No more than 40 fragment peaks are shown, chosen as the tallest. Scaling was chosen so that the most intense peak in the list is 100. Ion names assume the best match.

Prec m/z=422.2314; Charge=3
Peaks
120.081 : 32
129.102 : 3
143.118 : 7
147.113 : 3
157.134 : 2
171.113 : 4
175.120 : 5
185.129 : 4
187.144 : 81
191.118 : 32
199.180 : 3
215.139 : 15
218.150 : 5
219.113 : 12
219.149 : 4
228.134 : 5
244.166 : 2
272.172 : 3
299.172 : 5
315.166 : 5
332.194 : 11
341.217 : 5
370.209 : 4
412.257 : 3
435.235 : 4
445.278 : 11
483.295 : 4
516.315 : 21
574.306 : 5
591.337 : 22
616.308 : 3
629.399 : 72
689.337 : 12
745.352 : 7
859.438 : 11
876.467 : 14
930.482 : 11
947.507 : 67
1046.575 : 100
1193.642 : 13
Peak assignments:
- 175.12: y1
- 272.17: y2
- 435.24: y3
- 591.34: y4
- 876.47: y7
- 947.51: y8
- 1046.58: y9
- 1193.64: y10
- 219.11: b2
- 574.31: y4-NH3
- 689.34: y5-NH3
- 859.44: y7-NH3
- 930.48: y8-NH3
- 191.12: a2
- 143.12: int(VA-CO)
- 171.11: int(VA)
- 228.13: int(VAG)
- 341.22: int(VAGI)
- 120.08: Imm-F
Interpretation: AFVAGIDRYPR, 99%
PTMs: none
Chemical formula: C58H89N17O15
Calculated mass: 1263.6724 Da
Cleavages seen: 8 of 10
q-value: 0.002
Cleavage: one end was not made by the enzyme

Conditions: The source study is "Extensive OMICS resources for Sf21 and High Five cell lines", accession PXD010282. The study covers Spodoptera frugiperda and Trichoplusia ni. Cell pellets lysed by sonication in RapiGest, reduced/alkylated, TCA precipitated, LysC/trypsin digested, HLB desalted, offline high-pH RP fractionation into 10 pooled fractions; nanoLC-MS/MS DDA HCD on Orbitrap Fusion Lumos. Conditions of this sample: strain: High Five; material: cells; extract: tryptic peptides, high pH reversed-phase prefractionated; method: MaxQuant Andromeda peak list, HCD FTMS. Protein cleavage by trypsin. These are deconvoluted peaks, so an ion of higher charge, the precursor included, can appear at its 1+ m/z.